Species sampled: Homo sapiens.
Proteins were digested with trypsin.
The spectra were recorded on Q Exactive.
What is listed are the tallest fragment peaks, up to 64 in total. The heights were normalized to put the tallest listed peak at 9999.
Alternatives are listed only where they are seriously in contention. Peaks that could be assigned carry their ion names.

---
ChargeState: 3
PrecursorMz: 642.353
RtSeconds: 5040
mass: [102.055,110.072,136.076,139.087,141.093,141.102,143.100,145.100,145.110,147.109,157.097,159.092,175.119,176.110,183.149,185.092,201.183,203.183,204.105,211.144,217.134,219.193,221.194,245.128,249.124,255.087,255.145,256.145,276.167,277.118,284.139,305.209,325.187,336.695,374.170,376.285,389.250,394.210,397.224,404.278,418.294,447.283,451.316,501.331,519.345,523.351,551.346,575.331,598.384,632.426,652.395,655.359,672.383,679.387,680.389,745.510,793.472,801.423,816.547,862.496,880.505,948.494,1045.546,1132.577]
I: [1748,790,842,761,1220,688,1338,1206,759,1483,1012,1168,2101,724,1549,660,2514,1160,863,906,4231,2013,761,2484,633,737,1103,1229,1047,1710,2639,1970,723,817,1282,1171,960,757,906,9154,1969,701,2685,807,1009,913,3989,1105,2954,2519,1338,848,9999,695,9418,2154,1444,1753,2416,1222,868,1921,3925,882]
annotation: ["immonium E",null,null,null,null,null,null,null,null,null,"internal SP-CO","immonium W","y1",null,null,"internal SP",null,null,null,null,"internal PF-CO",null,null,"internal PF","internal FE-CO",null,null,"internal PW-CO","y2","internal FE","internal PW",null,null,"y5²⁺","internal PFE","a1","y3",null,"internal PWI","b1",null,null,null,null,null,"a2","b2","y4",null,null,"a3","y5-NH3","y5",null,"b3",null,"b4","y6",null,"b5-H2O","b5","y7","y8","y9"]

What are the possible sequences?
1. (+304.21)-VFEISPFEPWITR | confident